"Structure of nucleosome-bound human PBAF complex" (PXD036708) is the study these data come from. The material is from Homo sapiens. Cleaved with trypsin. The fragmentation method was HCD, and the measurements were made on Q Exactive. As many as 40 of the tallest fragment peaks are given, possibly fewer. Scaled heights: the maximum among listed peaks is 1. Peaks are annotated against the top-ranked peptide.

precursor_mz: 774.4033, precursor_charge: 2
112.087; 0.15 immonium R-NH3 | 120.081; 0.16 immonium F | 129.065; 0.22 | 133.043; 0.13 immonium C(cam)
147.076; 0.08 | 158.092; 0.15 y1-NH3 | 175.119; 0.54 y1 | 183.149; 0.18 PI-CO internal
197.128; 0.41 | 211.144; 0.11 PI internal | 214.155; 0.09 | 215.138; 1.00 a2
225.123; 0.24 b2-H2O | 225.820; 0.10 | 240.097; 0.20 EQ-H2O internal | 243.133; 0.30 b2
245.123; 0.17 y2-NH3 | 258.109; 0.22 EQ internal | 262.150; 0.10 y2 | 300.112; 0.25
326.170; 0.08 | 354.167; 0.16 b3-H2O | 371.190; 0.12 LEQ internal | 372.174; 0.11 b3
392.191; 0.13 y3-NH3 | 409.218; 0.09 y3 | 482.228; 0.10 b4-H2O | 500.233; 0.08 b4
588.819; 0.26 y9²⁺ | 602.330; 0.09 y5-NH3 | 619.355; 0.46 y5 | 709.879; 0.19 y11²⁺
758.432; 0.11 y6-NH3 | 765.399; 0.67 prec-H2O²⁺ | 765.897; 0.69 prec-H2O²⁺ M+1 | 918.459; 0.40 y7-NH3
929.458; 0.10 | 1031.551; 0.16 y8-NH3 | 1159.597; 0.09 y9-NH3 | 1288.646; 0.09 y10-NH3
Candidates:
1) ELEQIC(cam)RPIFSR, near certain, 99%
Mods: carbamidomethylation on C6; Formula: C67H110N20O20S; Calculated monoisotopic mass: 1546.7926 Da; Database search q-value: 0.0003; Organism: Homo sapiens; Neutral mass: 1546.792 Da